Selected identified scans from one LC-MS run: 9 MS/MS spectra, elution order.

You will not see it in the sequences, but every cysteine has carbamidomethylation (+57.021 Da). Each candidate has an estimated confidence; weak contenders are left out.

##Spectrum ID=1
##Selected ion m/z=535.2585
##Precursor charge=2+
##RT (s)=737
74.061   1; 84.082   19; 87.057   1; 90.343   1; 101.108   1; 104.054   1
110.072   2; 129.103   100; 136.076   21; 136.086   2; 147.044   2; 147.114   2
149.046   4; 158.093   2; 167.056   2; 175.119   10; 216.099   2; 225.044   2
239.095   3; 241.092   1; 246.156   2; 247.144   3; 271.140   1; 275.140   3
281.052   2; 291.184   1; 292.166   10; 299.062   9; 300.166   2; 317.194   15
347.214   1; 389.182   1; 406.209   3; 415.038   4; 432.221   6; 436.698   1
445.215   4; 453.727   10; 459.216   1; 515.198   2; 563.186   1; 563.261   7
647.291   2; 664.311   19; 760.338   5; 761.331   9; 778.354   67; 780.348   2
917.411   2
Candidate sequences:
* YKNTMDAAR, 99%
Modified residues: none; Theoretical neutral mass: 1068.5022 Da
Fragment matches:
| m/z | ion |
|---|---|
| 74.061 | Imm-T |
| 84.082 | Imm-K-NH3 |
| 87.057 | Imm-N |
| 101.108 | Imm-K |
| 104.054 | Imm-M |
| 136.076 | Imm-Y |
| 158.093 | y(1)-NH3 |
| 175.119 | y(1) |
| 216.099 | internal-NT |
| 246.156 | y(2) |
| 275.140 | b(2)-NH3 |
| 292.166 | b(2) |
| 300.166 | y(3)-NH3 |
| 317.194 | y(3) |
| 389.182 | b(3)-NH3 |
| 406.209 | b(3) |
| 432.221 | y(4) |
| 445.215 | y(8)-NH3++ |
| 453.727 | y(8)++ |
| 563.261 | y(5) |
| 664.311 | y(6) |
| 760.338 | y(7)-H2O |
| 761.331 | y(7)-NH3 |
| 778.354 | y(7) |

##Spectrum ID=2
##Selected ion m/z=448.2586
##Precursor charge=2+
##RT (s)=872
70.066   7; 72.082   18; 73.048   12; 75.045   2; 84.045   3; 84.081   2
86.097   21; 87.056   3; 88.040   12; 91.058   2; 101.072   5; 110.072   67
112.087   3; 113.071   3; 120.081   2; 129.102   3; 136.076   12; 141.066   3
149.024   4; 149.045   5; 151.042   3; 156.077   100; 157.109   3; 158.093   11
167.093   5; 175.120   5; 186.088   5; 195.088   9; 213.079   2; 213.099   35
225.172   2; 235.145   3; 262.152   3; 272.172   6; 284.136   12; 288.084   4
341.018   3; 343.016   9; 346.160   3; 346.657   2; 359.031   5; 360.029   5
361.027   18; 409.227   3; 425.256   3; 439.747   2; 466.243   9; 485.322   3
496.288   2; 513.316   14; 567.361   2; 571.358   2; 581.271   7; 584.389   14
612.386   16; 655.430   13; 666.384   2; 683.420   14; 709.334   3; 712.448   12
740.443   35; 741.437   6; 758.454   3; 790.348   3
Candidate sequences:
* RLATAVAGH, 99%
Modified residues: none; Theoretical neutral mass: 894.5035 Da; Source protein: Uncharacterized protein (FUG_LOCUS179057, A0A2H3H330)
Fragment matches:
| m/z | ion |
|---|---|
| 72.082 | Imm-V |
| 86.097 | Imm-L/I |
| 110.072 | Imm-H |
| 112.087 | Imm-R-NH3 |
| 156.077 | y(1) |
| 195.088 | y(2)-H2O |
| 213.099 | y(2) |
| 284.136 | y(3) |
| 425.256 | b(4)-NH3 |
| 439.747 | p-NH3++ |
| 485.322 | a(5) |
| 496.288 | b(5)-NH3 |
| 513.316 | b(5) |
| 584.389 | a(6) |
| 612.386 | b(6) |
| 655.430 | a(7) |
| 683.420 | b(7) |
| 712.448 | a(8) |
| 740.443 | b(8) |

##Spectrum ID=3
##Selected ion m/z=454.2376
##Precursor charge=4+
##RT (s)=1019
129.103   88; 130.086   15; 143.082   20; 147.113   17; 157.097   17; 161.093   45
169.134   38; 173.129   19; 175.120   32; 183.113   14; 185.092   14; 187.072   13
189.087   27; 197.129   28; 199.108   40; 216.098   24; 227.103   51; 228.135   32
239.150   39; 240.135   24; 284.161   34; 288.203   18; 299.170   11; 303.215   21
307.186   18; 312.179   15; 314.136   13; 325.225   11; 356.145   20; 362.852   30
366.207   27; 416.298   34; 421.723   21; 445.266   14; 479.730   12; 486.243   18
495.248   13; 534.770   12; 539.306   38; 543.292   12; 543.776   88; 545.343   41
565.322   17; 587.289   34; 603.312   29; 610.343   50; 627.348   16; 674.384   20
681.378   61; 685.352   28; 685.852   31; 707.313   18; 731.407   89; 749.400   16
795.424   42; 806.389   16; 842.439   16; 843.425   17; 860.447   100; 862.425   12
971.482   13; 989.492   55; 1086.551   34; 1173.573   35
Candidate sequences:
* TSQKPVSPEEGEEIRK, 99%
Modified residues: none; Theoretical neutral mass: 1812.9218 Da; Source protein: GTP-binding protein rhoA (FUG_LOCUS72888, A0A2H3GRH7)
Fragment matches:
| m/z | ion |
|---|---|
| 129.103 | y(1)-H2O |
| 130.086 | y(1)-NH3 |
| 147.113 | y(1) |
| 157.097 | internal-SP-CO |
| 161.093 | a(2) |
| 169.134 | internal-PV-CO |
| 185.092 | internal-SP |
| 187.072 | internal-EG |
| 189.087 | b(2) |
| 197.129 | internal-PV |
| 199.108 | internal-PE-CO |
| 216.098 | internal-SQ |
| 227.103 | internal-PE |
| 284.161 | internal-PVS |
| 303.215 | y(2) |
| 312.179 | b(6)-H2O++ |
| 314.136 | internal-SPE |
| 325.225 | internal-KPV |
| 356.145 | internal-PEE |
| 362.852 | y(9)+++ |
| 366.207 | y(6)++ |
| 416.298 | y(3) |
| 421.723 | y(7)-H2O++ |
| 486.243 | y(8)-H2O++ |
| 495.248 | y(8)++ |
| 534.770 | y(9)-H2O++ |
| 543.776 | y(9)++ |
| 545.343 | y(4) |
| 587.289 | y(10)++ |
| 674.384 | y(5) |
| 685.352 | y(12)++ |
| 685.852 | y(12)++ isotope |
| 731.407 | y(6) |
| 749.400 | y(13)++ |
| 842.439 | y(7)-H2O |
| 843.425 | y(7)-NH3 |
| 860.447 | y(7) |
| 971.482 | y(8)-H2O |
| 989.492 | y(8) |
| 1086.551 | y(9) |
| 1173.573 | y(10) |

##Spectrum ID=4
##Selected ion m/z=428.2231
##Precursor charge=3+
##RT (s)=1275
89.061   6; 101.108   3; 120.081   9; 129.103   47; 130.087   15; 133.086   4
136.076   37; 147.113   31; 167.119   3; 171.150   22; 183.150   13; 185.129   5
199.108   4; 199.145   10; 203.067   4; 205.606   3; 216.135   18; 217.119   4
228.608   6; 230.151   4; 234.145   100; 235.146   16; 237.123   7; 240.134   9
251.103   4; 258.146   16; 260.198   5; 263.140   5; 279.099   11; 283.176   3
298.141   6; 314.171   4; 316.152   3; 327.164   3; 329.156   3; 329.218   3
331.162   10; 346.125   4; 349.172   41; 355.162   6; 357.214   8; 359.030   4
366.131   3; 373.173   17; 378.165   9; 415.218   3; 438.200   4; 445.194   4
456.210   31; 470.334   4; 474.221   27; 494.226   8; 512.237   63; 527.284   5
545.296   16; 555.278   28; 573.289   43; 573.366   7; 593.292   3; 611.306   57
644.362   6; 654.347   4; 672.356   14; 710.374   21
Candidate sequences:
* KEDTVVVYDSK, 99%
Modified residues: none; Theoretical neutral mass: 1281.6452 Da; Source protein: Rhodanese domain-containing protein (FUG_LOCUS289738, A0A2H3GCZ0)
Fragment matches:
| m/z | ion |
|---|---|
| 101.108 | a(1) |
| 129.103 | y(1)-H2O |
| 130.087 | y(1)-NH3 |
| 136.076 | Imm-Y |
| 147.113 | y(1) |
| 171.150 | internal-VV-CO |
| 199.145 | internal-VV |
| 203.067 | internal-DS |
| 216.135 | y(2)-H2O |
| 217.119 | y(2)-NH3 |
| 228.608 | b(4)-H2O++ |
| 230.151 | a(2) |
| 234.145 | y(2) |
| 235.146 | internal-VY-CO |
| 240.134 | b(2)-H2O |
| 251.103 | internal-YD-CO |
| 258.146 | b(2) |
| 263.140 | internal-VY |
| 279.099 | internal-YD |
| 298.141 | internal-DTV-H2O |
| 316.152 | internal-DTV |
| 331.162 | y(3)-H2O |
| 346.125 | internal-EDT |
| 349.172 | y(3) |
| 355.162 | b(3)-H2O |
| 366.131 | internal-YDS |
| 373.173 | b(3) |
| 378.165 | internal-VYD |
| 415.218 | internal-DTVV |
| 445.194 | internal-EDTV |
| 456.210 | b(4)-H2O |
| 474.221 | b(4) |
| 494.226 | y(4)-H2O |
| 512.237 | y(4) |
| 545.296 | a(5) |
| 555.278 | b(5)-H2O |
| 573.289 | b(5) |
| 593.292 | y(5)-H2O |
| 611.306 | y(5) |
| 644.362 | a(6) |
| 654.347 | b(6)-H2O |
| 672.356 | b(6) |
| 710.374 | y(6) |

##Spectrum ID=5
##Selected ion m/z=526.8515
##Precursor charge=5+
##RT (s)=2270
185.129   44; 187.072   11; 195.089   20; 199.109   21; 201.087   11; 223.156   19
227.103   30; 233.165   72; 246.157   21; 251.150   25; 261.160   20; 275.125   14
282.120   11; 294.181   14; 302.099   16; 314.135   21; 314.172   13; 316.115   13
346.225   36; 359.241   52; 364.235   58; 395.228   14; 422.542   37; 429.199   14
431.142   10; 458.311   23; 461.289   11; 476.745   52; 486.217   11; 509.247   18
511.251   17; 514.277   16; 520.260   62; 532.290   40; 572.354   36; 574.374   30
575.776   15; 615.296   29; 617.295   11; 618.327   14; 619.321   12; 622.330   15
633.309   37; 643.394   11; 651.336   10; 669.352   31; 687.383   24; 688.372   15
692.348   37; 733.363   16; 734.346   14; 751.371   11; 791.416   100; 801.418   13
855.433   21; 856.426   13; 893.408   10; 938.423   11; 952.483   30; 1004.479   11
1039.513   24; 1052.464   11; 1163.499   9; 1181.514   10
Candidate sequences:
* LAEDGEEIGHSLNPESPWHHTFK, 99%
Modified residues: none; Theoretical neutral mass: 2629.2197 Da
Fragment matches:
| m/z | ion |
|---|---|
| 185.129 | b(2) |
| 282.120 | internal-GHS |
| 294.181 | y(2) |
| 302.099 | internal-EDG |
| 314.135 | internal-PES |
| 314.172 | b(3) |
| 316.115 | internal-AED |
| 395.228 | y(3) |
| 422.542 | y(10)+++ |
| 429.199 | b(4) |
| 431.142 | internal-EDGE |
| 476.745 | y(7)++ |
| 486.217 | b(5) |
| 511.251 | y(8)-H2O++ |
| 514.277 | y(4)-H2O |
| 520.260 | y(8)++ |
| 532.290 | y(4) |
| 575.776 | y(9)-H2O++ |
| 617.295 | b(12)-H2O++ |
| 633.309 | y(10)++ |
| 651.336 | y(5)-H2O |
| 669.352 | y(5) |
| 855.433 | y(6) |
| 952.483 | y(7) |
| 1039.513 | y(8) |
Probably mixed in: HILPLSNNDNVIAR, 3+, precursor 525.96. Ions: y(2) 246.157, b(2) 251.150, y(3) 359.241, b(3) 364.235, y(4) 458.311, b(4) 461.289, y(5) 572.354, b(5) 574.374, y(6) 687.383, y(7) 801.418

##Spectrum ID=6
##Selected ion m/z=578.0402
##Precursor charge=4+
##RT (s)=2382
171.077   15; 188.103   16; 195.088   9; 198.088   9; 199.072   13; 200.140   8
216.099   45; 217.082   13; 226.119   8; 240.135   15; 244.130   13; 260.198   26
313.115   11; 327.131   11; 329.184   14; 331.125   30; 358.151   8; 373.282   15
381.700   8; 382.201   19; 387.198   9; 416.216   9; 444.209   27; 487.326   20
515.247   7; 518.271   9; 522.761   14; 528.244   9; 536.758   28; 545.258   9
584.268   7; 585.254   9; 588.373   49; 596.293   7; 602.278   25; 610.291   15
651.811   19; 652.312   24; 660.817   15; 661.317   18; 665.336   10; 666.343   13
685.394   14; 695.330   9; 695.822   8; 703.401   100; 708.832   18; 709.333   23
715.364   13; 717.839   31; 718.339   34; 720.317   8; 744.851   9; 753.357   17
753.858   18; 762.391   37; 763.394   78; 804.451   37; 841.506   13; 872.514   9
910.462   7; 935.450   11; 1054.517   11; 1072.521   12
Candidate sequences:
* NTEKEIYGHFTNATDTNLLK, 99%
Modified residues: none; Theoretical neutral mass: 2308.1335 Da; Source protein: Guanine nucleotide-binding protein alpha-2 subunit (FUG_LOCUS179026, A0A2H3GLZ1)
Fragment matches:
| m/z | ion |
|---|---|
| 188.103 | a(2) |
| 195.088 | internal-GH |
| 198.088 | b(2)-H2O |
| 199.072 | b(2)-NH3 |
| 216.099 | b(2) |
| 217.082 | internal-TD |
| 260.198 | y(2) |
| 313.115 | internal-DTN-H2O |
| 327.131 | b(3)-H2O |
| 329.184 | internal-TNL |
| 331.125 | internal-DTN |
| 358.151 | internal-YGH |
| 373.282 | y(3) |
| 444.209 | internal-DTNL |
| 487.326 | y(4) |
| 528.244 | b(9)-NH3++ |
| 536.758 | b(9)++ |
| 584.268 | b(5)-H2O |
| 585.254 | b(5)-NH3 |
| 588.373 | y(5) |
| 602.278 | b(5) |
| 610.291 | b(10)++ |
| 651.811 | b(11)-H2O++ |
| 652.312 | b(11)-H2O++ isotope |
| 660.817 | b(11)++ |
| 661.317 | b(11)++ isotope |
| 685.394 | y(6)-H2O |
| 703.401 | y(6) |
| 708.832 | b(12)-H2O++ |
| 709.333 | b(12)-H2O++ isotope |
| 715.364 | b(6) |
| 717.839 | b(12)++ |
| 718.339 | b(12)++ isotope |
| 744.851 | b(13)-NH3++ |
| 753.357 | b(13)++ |
| 753.858 | b(13)++ isotope |
| 804.451 | y(7) |
| 935.450 | b(8) |

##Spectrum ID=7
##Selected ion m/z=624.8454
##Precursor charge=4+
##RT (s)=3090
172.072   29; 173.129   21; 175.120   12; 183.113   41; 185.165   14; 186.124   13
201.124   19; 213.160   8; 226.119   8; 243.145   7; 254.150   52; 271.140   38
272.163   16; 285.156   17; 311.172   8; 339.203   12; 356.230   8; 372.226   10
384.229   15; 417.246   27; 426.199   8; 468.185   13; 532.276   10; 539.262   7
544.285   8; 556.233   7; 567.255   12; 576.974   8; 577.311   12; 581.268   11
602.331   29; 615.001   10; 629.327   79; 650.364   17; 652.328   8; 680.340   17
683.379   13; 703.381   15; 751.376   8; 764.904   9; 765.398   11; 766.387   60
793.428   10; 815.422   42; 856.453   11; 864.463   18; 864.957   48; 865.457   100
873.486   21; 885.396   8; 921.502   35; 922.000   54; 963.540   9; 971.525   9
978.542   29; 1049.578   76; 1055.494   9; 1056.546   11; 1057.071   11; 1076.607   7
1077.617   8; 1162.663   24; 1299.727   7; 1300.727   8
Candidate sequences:
* LSALGNVIVTNDHIALVHPDLER, 99%
Modified residues: none; Theoretical neutral mass: 2495.3496 Da; Source protein: Eukaryotic translation initiation factor 6 (TIF6, A0A2H3HAV9)
Fragment matches:
| m/z | ion |
|---|---|
| 172.072 | internal-GN |
| 173.129 | a(2) |
| 175.120 | y(1) |
| 183.113 | b(2)-H2O |
| 185.165 | internal-VI-CO |
| 201.124 | b(2) |
| 213.160 | internal-VI |
| 254.150 | b(3)-H2O |
| 271.140 | internal-GNV |
| 272.163 | b(3) |
| 285.156 | internal-LGN |
| 384.229 | internal-LGNV |
| 417.246 | y(3) |
| 468.185 | internal-TNDH |
| 532.276 | y(4) |
| 576.974 | y(15)+++ |
| 577.311 | y(15)+++ isotope |
| 629.327 | y(5) |
| 650.364 | y(11)++ |
| 764.904 | y(13)++ |
| 766.387 | y(6) |
| 815.422 | y(14)++ |
| 856.453 | y(15)-NH3++ |
| 864.957 | y(15)++ |
| 865.457 | y(7) |
| 921.502 | y(16)++ |
| 922.000 | y(16)++ isotope |
| 978.542 | y(8) |
| 1049.578 | y(9) |
| 1162.663 | y(10) |
| 1299.727 | y(11) |
| 1300.727 | y(11) isotope |

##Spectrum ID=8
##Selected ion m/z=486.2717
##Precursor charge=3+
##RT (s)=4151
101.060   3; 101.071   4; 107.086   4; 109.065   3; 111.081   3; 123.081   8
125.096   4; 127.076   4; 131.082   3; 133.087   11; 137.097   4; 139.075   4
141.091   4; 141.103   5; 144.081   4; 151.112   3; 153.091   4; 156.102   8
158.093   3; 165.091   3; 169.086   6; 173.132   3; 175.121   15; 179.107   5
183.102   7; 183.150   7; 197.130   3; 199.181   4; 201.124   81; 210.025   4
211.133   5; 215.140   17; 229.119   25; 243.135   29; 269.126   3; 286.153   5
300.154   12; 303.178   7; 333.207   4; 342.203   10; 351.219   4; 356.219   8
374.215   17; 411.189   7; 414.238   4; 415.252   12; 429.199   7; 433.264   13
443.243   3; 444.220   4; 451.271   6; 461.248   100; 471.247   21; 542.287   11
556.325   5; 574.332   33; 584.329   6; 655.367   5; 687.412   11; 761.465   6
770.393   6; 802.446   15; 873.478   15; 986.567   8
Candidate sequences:
* DILELADLLSAQR, 99%
Modified residues: none; Theoretical neutral mass: 1455.7933 Da; Source protein: AB hydrolase-1 domain-containing protein (FUG_LOCUS114638, A0A2H3FM35)
Fragment matches:
| m/z | ion |
|---|---|
| 101.071 | Imm-Q |
| 158.093 | y(1)-NH3 |
| 175.121 | y(1) |
| 201.124 | a(2) |
| 215.140 | internal-LE-CO |
| 229.119 | b(2) |
| 243.135 | internal-LE |
| 286.153 | y(2)-NH3 |
| 300.154 | internal-LAD |
| 303.178 | y(2) |
| 342.203 | b(3) |
| 356.219 | internal-ILE |
| 374.215 | y(3) |
| 429.199 | internal-ELAD |
| 443.243 | y(4)-H2O |
| 444.220 | y(4)-NH3 |
| 461.248 | y(4) |
| 471.247 | b(4) |
| 556.325 | y(5)-H2O |
| 574.332 | y(5) |
| 584.329 | b(5) |
| 655.367 | b(6) |
| 687.412 | y(6) |
| 770.393 | b(7) |
| 802.446 | y(7) |
| 873.478 | y(8) |
| 986.567 | y(9) |

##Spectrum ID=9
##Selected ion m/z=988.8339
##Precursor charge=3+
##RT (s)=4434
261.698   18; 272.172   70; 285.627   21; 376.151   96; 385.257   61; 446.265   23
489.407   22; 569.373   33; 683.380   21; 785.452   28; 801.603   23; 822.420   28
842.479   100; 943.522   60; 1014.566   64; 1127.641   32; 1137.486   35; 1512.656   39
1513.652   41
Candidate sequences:
* LIECANGESYPYDILVLATGSEAILPR, 90%
Modified residues: only the fixed ones; Theoretical neutral mass: 2963.4950 Da
Fragment matches:
| m/z | ion |
|---|---|
| 272.172 | y(2) |
| 376.151 | internal-PYD |
| 385.257 | y(3) |
| 569.373 | y(5) |
| 785.452 | y(7) |
| 842.479 | y(8) |
| 943.522 | y(9) |
| 1014.566 | y(10) |
| 1127.641 | y(11) |
| 1137.486 | b(10) |
| 1512.656 | b(13) |
| 1513.652 | b(13) isotope |

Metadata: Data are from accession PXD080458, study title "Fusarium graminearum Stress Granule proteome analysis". Taxonomy: Fusarium graminearum. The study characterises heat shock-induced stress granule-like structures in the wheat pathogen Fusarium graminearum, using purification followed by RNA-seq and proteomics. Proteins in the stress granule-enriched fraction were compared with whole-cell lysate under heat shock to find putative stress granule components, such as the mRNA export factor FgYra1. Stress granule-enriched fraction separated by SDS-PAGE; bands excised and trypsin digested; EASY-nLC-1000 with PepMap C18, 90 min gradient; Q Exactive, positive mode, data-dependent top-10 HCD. Sample details: extract: stress granule-enriched fraction. The digest was prepared with trypsin. Analysis was carried out on Q Exactive.